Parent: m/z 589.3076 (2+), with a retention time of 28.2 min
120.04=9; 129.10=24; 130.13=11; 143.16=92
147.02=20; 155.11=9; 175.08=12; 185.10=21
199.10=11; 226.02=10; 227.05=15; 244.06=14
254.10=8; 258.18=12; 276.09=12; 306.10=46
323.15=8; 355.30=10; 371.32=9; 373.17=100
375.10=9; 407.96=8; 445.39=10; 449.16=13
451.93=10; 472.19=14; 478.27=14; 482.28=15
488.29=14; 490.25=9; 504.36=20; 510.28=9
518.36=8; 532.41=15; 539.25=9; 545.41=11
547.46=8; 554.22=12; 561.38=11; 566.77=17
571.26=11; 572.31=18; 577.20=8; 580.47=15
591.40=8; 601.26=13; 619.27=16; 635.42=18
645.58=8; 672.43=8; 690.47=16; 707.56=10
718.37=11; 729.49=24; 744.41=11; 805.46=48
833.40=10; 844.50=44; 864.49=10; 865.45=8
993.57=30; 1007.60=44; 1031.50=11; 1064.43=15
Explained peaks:
a1: 143.16
y1: 147.02
y2-H2O: 258.18
y2: 276.09
a2: 306.10
y3: 373.17
b3: 449.16
y4: 488.29
y8^2+: 504.36
prec-H2O^2+: 580.47
y5: 601.26
b5-H2O: 672.43
b5: 690.47
y6: 729.49
b6: 805.46
y7: 844.50
y8: 1007.60
b8: 1031.50
Rank 1: [+57.0215]-LYDKIDPEK
How sure: 75%
Next best: something else - 25%
Neutral mass: 1176.601 Da

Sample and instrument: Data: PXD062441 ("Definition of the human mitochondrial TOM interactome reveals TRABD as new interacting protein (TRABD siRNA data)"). The specimen is from Homo sapiens. The proteins had been digested by trypsin. The peptide ions were fragmented by HCD; the mass spectrometer was Orbitrap Ascend. Fragments were measured at unit resolution, so match them within 0.5 m/z.